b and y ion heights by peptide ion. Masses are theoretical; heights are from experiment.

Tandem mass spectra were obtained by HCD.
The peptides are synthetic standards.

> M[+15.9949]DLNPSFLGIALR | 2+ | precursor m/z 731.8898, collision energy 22
175.1190=4 y1
263.0696=27 b2
288.2030=4 y2
359.2401=17 y3
376.1537=42 b3
472.3242=2 y4
487.2951=6 y9 2+
490.1966=73 b4
529.3456=16 y5
544.3166=3 y10 2+
587.2494=2 b5
600.8586=2 y11 2+
642.4297=12 y6
674.2814=2 b6
789.4981=5 y7
821.3498=4 b7
876.5302=4 y8
934.4339=6 b8
973.5829=100 y9
991.4553=2 b9
1087.6259=33 y10
1104.5394=5 b10
1175.5765=2 b11
1200.7100=6 y11
1288.6606=1 b12

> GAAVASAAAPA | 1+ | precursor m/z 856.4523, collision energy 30
187.1077=41 y2
200.1030=31 b3
299.1714=17 b4
370.2085=37 b5
400.2191=21 y5
457.2405=21 b6
528.2776=62 b7
599.3148=100 b8
670.3519=44 b9

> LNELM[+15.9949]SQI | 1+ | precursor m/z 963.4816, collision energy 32
228.1343=33 b2
260.1605=10 y2
347.1925=9 y3
357.1768=100 b3
470.2609=31 b4
494.2279=16 y4
607.3120=5 y5
617.2963=16 b5
704.3284=5 b6
832.3869=5 b7